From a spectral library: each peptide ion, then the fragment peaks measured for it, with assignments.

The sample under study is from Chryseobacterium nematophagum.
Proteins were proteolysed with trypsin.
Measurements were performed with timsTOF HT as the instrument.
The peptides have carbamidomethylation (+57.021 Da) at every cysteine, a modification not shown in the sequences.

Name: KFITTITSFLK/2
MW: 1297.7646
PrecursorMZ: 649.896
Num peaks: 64
259.151 18
276.169 49 b2
298.174 18 y5^2
318.150 14
372.226 20 b3-NH3
377.215 16
385.214 18
389.256 19 b3
399.223 15
407.264 31 y3
411.266 13
417.242 19
428.749 21
430.266 17
438.264 14
445.246 30
455.267 18
472.292 19 b4-H2O
490.300 42 b4
494.293 44 y4
494.306 21
512.309 16 y9^2
532.279 14
552.344 15
555.346 20
556.312 19
570.503 16
591.361 15 b5
595.326 32
595.346 101 y5
596.313 14
599.348 21
628.381 16
631.878 17
632.361 22
633.325 18
640.885 33 precursor-H2O^2
641.375 132 precursor-NH3^2
641.866 14
645.362 14
704.435 25 b6
708.430 141 y6
709.403 29
709.416 36
728.397 21
746.417 38
759.170 18
777.479 21
806.477 13
809.479 155 y7
810.506 15
875.503 29 b8-NH3
892.511 56 b8
910.523 281 y8
1012.591 22
1023.613 345 y9
1039.586 29 b9
1152.666 22 b10
1154.665 25
1170.668 104
1170.678 99 y10
1171.705 25
1188.721 26
1298.775 999 precursor
Chance of being right: 99%

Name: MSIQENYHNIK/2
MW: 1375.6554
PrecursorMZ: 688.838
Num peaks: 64
314.151 81 b3-H2O
349.190 30
365.188 52
374.243 94 y3
415.172 35 internal NYH
460.221 34 b4
493.287 36 y4-H2O
505.237 43
511.300 207 y4
514.254 62 y8-H2O^2
520.284 35
529.217 37 internal NYHN
562.285 48
589.266 31 b5
642.296 37
655.244 27
658.257 56
674.362 207 y5
679.830 30 precursor-H2O^2
680.319 49 precursor-NH3^2
680.331 85
703.302 29 b6
753.326 27
769.294 44
771.326 32
771.345 73
771.384 46 y6-NH3
786.311 49
786.334 28
788.408 302 y6
789.424 25
866.369 43 b7
872.390 26
881.377 58
899.405 108
899.437 81 y7-H2O
917.449 515 y7
975.440 32 a8
986.421 32
1003.437 29 b8
1011.481 34
1027.501 27 y8-H2O
1028.481 455 y8-NH3
1045.505 590 y8
1046.477 25
1055.483 32
1055.507 25
1056.472 27
1099.521 26
1100.442 25 b9-NH3
1117.472 38 b9
1118.477 51 b9 iso1
1140.566 32 y9-H2O
1158.594 489 y9
1227.591 26
1228.594 61 y10-NH3
1228.627 41
1230.565 61 b10
1230.587 37
1245.623 374 y10
1341.622 44
1360.649 106
1375.725 40
1376.667 999 precursor
Chance of being right: 99%

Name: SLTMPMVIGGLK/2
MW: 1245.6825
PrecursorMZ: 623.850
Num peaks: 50
256.167 20
257.150 12
280.160 10
284.159 58 b3-H2O
302.171 108 b3
328.167 16 internal PMV
339.205 13
354.204 11
370.150 11
374.236 35 y4
398.241 24
415.200 17 b4-H2O
440.281 12
441.257 14
442.210 21
487.325 68 y5
511.247 17
515.273 11 y10-NH3^2
530.279 13
555.294 19 internal PMVIGG
560.259 12
584.318 14
585.379 11
586.391 74 y6
587.409 14
606.937 12
640.380 26
668.374 48
686.334 21
702.371 13
707.890 11
717.411 13
717.434 62 y7
717.456 14
762.747 11
780.426 35
780.430 44
814.454 16
814.486 999 y8
814.495 63
814.516 20
815.471 16
817.436 10
882.458 14
945.528 133 y9
960.500 12
1046.542 21
1046.580 198 y10
1048.561 15
1228.684 75
Chance of being right: 99%

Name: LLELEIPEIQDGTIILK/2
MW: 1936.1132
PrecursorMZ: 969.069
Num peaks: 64
260.194 15 y2
354.169 14
356.215 124 b3
360.197 14
372.177 62 internal ELE
373.283 23 y3
424.278 15
434.216 12
440.247 15
441.309 29 a4
467.253 15
468.255 15
469.289 15
469.305 145 b4
485.260 162 internal LELE
493.275 35
553.319 45
570.351 131 a5
580.336 85 b5-H2O
582.389 76
584.320 14
598.346 708 b5
601.359 13
606.358 26
625.339 15
644.430 28 y6
666.411 28
667.405 18
683.438 103 a6
693.415 40 b6-H2O
695.398 25
711.432 490 b6
759.458 39 y7
768.378 13
777.663 12
836.423 22
854.420 15
854.439 17
887.523 38 y8
888.515 29
937.527 23 b8
950.480 12
1000.596 36 y9
1000.613 14
1050.605 15 b9
1080.581 12
1080.610 15
1129.642 30 y10
1166.580 13
1208.682 21 y11-H2O
1226.698 999 y11
1227.719 32
1339.783 159 y12
1468.831 39 y13
1485.836 15
1581.904 23 y14
1709.955 27
1752.951 22
1879.012 13
1919.118 22
1935.974 33
1937.023 53
1937.116 70 precursor
1938.974 25
Chance of being right: 99%